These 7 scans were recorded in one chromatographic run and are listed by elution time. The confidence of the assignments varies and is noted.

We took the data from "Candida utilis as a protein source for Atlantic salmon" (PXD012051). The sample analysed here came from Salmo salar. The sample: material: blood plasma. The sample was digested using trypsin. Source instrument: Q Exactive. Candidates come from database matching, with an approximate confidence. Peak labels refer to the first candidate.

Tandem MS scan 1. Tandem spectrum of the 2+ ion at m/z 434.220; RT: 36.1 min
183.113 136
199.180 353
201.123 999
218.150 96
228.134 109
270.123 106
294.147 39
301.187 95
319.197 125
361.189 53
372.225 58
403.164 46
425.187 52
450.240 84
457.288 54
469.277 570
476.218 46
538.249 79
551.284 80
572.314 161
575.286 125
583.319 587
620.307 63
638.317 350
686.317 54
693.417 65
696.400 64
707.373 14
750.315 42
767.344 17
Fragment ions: 218.150 y2 +AK, 319.197 y3 +T, 450.240 y4 +M, 551.284 y5 +T, 638.317 y6 +S, 301.187 y3-H2O, 620.307 y6-H2O, 201.123 a2
Interpretation: DLSTMTAK as its M+1 isotope
Conf.: confident

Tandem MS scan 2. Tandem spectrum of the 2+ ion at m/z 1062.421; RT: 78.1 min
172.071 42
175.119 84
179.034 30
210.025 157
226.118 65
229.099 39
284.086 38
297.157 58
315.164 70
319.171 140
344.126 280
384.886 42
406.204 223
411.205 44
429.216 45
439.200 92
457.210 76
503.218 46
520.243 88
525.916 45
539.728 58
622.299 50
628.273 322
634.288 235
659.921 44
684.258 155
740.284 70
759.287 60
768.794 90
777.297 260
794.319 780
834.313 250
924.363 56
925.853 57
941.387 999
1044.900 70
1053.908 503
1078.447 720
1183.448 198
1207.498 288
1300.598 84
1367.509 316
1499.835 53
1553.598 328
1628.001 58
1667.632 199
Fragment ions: 175.119 y1 +R, 319.171 y3 +GS, 406.204 y4 +S, 520.243 y5 +N, 634.288 y6 +N, 794.319 y7 +C[Carbamidomethyl], 941.387 y8 +F, 1078.447 y9 +H, 539.728 y9++, 1207.498 y10 +E, 1367.509 y11 +C[Carbamidomethyl], 684.258 y11++, 1553.598 y13 +GE, 777.297 y13++, 1667.632 y14 +N, 834.313 y14++, 344.126 b3 +C[Pyro-carbamidomethyl]LS, 457.210 b4 +L, 628.273 b6 +NG, 1183.448 b10, 503.218 y5-NH3, 924.363 y8-NH3, 925.853 y16-NH3++, 439.200 b4-H2O, 740.284 b7-NH3, 229.099 a2, 429.216 a4, 1053.908 precursor-NH3++, 172.071 internal NG, 297.157 internal SLN-H2O, 315.164 internal SLN
Interpretation: C[Pyro-carbamidomethyl]LSLNGEC[Carbamidomethyl]EHFC[Carbamidomethyl]NNSGSR
Conf.: likely

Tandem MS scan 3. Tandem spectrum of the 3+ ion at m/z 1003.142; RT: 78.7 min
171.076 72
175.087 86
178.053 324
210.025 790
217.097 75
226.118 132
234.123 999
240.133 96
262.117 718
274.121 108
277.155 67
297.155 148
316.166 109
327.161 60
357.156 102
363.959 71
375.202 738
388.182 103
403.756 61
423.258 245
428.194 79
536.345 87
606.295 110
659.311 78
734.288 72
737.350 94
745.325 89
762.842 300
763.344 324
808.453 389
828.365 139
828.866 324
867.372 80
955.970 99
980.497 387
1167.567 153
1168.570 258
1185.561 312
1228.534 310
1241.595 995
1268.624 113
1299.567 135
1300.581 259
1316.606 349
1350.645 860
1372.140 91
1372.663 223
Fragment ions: 423.258 y3 +YLK, 536.345 y4 +L, 808.453 y8, 980.497 y10 +GD, 1268.624 y12 +C[Carbamidomethyl]K, 1372.140 y26++, 262.117 b2 +NF, 375.202 b3 +L, 234.123 a2, 388.182 internal KGDS
Interpretation: NFLC[Carbamidomethyl]TGGTEDKVEDVAC[Carbamidomethyl]KGDSGGALYLK as its M+3 isotope
Conf.: probable

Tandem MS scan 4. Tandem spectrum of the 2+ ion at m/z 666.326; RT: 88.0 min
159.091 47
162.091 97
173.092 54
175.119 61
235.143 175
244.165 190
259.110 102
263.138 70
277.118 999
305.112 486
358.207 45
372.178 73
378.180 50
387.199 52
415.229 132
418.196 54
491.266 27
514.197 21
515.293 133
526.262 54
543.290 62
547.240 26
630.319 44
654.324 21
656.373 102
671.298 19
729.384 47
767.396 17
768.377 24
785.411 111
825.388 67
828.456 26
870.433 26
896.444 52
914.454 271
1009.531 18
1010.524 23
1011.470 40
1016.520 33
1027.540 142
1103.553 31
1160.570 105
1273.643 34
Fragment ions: 244.165 y2 +PK, 358.207 y3 +N, 415.229 y4 +G, 543.290 y5 +Q, 656.373 y6 +L, 785.411 y7 +E, 914.454 y8 +E, 1027.540 y9 +I, 305.112 b2 +[Delta:H(2)C(2)]-DY, 418.196 b3 +I, 547.240 b4 +E, 526.262 y5-NH3, 767.396 y7-H2O, 896.444 y8-H2O, 1009.531 y9-H2O, 1010.524 y9-NH3, 277.118 a2, 372.178 internal IEE
Interpretation: [Delta:H(2)C(2)]-DYIEELQGNPK
Conf.: probable

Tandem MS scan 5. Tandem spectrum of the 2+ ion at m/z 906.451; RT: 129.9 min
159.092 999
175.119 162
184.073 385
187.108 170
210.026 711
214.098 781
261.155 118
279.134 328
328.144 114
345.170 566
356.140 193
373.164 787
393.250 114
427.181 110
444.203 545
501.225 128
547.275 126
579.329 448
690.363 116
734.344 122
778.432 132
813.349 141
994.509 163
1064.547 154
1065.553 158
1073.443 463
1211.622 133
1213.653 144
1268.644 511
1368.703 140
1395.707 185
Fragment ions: 393.250 y3 +FVK, 579.329 y4 +W, 778.432 y6 +AQ, 1064.547 y9 +ATN, 1211.622 y10 +F, 1268.644 y11 +G, 373.164 b2 +WW, 444.203 b3 +A, 690.363 y5-NH3, 345.170 a2, 159.092 immonium W, 1065.553 y9 M+1
Interpretation: WWAVGFATNAQWFVK as its M+1 isotope
Conf.: unlikely
Not ruled out: WWAVGFATN[Deamidated]AQWFVK [unlikely]
A deamidated peptide is hard to tell from a heavier isotope of the unmodified one.

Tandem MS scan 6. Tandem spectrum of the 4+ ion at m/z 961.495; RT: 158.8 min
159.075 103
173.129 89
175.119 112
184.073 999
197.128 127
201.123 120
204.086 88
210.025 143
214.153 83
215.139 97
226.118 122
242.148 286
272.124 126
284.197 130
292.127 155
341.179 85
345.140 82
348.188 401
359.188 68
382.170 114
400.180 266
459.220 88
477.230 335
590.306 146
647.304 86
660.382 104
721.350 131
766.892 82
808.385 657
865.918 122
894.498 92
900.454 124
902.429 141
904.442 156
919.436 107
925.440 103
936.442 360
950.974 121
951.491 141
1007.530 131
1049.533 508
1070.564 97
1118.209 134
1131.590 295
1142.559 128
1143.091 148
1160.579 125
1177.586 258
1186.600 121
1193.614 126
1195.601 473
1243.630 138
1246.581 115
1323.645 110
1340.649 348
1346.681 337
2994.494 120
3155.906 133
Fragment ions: 348.188 y3 +SNK, 477.230 y4 +E, 590.306 y5 +L, 721.350 y6 +M, 808.385 y7 +S, 936.442 y8 +Q, 1049.533 y9 +L, 1177.586 y10 +Q, 1340.649 y11 +Y, 159.075 b2 +SA, 359.188 b4 +SI, 1070.564 b10, 1346.681 b12 +FE, 894.498 b16++, 1131.590 b20++, 1195.601 b21++ +Q, 459.220 y4-H2O, 1160.579 y10-NH3, 1323.645 y11-NH3, 341.179 b4-H2O, 1186.600 b21-H2O++, 1243.630 b22-NH3++, 173.129 internal SI-CO, 197.128 internal TI-H2O, 201.123 internal SI, 214.153 internal QI-CO, 215.139 internal TI, 242.148 internal QI, 292.127 internal YQ
Interpretation: SASILDDVLRFEKTIVSQ[Deamidated]EEQIYQLQSMLESNK
Conf.: possible
Not ruled out: SASILDDVLRFEKTIVSQEEQIYQLQSMLESNK as its M+1 isotope [unlikely]; SASILDDVLRFEKTIVSQEEQ[Deamidated]IYQLQSMLESNK [unlikely]
A deamidated peptide is hard to tell from a heavier isotope of the unmodified one.

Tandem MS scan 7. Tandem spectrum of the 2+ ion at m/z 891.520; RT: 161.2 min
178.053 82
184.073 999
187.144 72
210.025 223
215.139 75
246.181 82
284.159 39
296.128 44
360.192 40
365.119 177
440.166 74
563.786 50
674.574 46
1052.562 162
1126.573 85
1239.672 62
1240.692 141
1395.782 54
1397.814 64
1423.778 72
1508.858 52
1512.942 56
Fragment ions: 246.181 y2 +VK, 1397.814 y13, 1126.573 b11, 1239.672 b12 +L, 1423.778 b14 +LA, 1395.782 a14
Interpretation: GLLTLEATAYALLALVK + a sodium ion in place of a proton (+21.982 Da) (site open)
Conf.: possible